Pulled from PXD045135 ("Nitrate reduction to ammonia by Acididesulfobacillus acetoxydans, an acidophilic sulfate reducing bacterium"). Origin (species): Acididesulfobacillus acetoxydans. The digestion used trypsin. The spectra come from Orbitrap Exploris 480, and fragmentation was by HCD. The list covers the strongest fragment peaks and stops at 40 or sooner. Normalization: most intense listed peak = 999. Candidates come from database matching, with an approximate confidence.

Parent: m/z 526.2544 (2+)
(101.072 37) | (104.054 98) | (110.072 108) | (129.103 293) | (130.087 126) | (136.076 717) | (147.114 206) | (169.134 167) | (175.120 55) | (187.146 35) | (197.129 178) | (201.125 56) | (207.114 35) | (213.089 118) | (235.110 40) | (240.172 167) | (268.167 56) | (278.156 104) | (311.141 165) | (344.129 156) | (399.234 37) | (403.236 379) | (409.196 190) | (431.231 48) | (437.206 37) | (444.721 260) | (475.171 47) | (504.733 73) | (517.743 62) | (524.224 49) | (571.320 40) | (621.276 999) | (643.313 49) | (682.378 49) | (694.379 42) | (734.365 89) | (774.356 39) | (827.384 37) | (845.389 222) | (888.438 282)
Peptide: YAT[Dehydrated]LPDMMK
Probability correct: 90%
Next best: n/a
Mods: dehydration on T3 | Chemical formula: C47H74N10O13S2 | Precursor error: +6.1 ppm | Intensity explained: 83% | Bonds covered: 8 of 8 | From protein: Electron transfer flavoprotein small subunit (DEACI_2541, A0A8S0WZA0) | Measured neutral mass: 1050.494 Da
Peak annotations:
y(1) +K	147.114
y(2) +M	278.156
y(3) +M	409.196
y(4) +D	524.224
y(5) +P	621.276
y(5)++	311.141
y(6) +L	734.365
y(8) +AT[Dehydrated]	888.438
y(8)++	444.721
b(2) +YA	235.110
b(4) +T[Dehydrated]L	431.231
b(6) +PD	643.313
b(7) +M	774.356
y(1)-H2O	129.103
y(1)-NH3	130.087
a(2)	207.114
a(4)	403.236
precursor-NH3++	517.743
internal T[Dehydrated]L-CO	169.134
internal T[Dehydrated]L	197.129
internal PD	213.089
internal AT[Dehydrated]L	268.167
internal PDM	344.129
internal PDMM	475.171
Imm-M	104.054
Imm-Y	136.076